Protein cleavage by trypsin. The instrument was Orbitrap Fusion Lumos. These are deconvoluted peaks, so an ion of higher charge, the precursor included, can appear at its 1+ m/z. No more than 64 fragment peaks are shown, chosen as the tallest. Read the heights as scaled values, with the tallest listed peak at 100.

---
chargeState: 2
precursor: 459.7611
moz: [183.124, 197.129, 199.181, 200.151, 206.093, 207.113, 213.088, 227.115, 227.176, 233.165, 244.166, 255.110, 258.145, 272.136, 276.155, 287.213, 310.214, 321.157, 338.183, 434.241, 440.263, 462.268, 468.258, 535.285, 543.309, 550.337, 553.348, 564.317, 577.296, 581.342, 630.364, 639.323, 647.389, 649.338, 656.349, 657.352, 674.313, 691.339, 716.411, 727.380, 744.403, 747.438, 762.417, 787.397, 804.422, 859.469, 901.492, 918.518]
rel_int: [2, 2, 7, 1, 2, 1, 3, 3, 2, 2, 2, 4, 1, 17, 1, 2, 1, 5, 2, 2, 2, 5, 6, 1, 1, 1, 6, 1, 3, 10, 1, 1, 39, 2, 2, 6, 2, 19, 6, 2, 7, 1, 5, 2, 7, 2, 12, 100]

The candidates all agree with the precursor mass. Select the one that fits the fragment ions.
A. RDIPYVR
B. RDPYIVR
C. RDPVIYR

The answer is C.

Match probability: 99%
Fragment assignments:
338.183 y2
550.337 y4
647.389 y5
762.417 y6
272.136 b2
468.258 b4
581.342 b5
744.403 b6
321.157 y2-NH3
434.241 y3-NH3
630.364 y5-NH3
255.110 b2-NH3
564.317 b5-NH3
727.380 b6-NH3
440.263 a4
553.348 a5
716.411 a6
918.518 precursor
310.214 internal-PVI